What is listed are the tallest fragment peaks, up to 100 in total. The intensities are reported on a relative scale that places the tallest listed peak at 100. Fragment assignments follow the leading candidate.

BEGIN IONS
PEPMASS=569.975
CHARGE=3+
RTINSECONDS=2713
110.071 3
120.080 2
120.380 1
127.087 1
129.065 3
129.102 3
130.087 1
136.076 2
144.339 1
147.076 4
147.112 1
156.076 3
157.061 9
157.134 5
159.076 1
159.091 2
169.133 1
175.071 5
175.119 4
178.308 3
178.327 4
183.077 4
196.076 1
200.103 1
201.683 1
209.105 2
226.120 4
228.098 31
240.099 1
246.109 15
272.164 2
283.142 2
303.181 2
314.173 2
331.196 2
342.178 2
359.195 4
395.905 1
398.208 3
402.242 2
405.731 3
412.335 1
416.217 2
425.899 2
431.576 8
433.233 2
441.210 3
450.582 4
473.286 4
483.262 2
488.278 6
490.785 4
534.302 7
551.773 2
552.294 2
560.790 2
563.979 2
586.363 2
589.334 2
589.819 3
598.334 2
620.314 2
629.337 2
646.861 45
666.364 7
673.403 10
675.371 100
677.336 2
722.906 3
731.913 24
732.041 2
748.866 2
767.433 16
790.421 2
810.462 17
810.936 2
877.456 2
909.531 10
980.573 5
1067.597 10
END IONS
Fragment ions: y13++ 675.371 | y12++ 646.861 | b3-H2O+ 228.098 | y14++ 731.913 | y7+ 810.462 | y15++ 767.433 | b3+ 246.109 | y10+ 1067.597 | y8+ 909.531 | y6+ 673.403 | b2-H2O+ 157.061 | y13-H2O++ 666.364 | y10++ 534.302 | y14+++ 488.278 | b2+ 175.071 | y9+ 980.573 | int. PQ 226.120 | y1+ 175.119 | a2+ 147.076 | y4+ 473.286 | y9++ 490.785 | b4+ 359.195 | y7++ 405.731 | b5-H2O+ 398.208 | y14-H2O++ 722.906 | y11-NH3++ 589.819 | immonium H 110.071 | precursor-H2O+++ 563.979 | y11-H2O++ 589.334 | int. GPQ 283.142 | y16++ 810.936 | y2+ 303.181 | y11++ 598.334 | y3+ 402.242 | int. PQSAVH 620.314 | b5+ 416.217 | y5+ 586.363 | int. SAL 272.164 | int. PQSAV 483.262 | int. SA 159.076
Top hit: SSALGPQSAVHSLAVQR
Posterior probability: 99%
Matched intensity: 81% | Backbone bonds with an ion: 16 of 16 | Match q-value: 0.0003 | Neutral mass: 1706.903 Da | Residues the ladder does not order: none

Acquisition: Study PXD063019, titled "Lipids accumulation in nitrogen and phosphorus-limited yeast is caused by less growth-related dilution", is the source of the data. Species listed for the study: Yarrowia lipolytica and Rhodotorula toruloides. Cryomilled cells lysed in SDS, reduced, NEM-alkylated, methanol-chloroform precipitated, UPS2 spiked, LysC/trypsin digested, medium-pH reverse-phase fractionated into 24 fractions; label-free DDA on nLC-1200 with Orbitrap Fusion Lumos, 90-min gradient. Sample details: strain: IFO0880; material: cells; method: label-free data-dependent acquisition, Orbitrap Fusion Lumos. The peptides come from proteins digested with trypsin. Fragment ions were generated by HCD.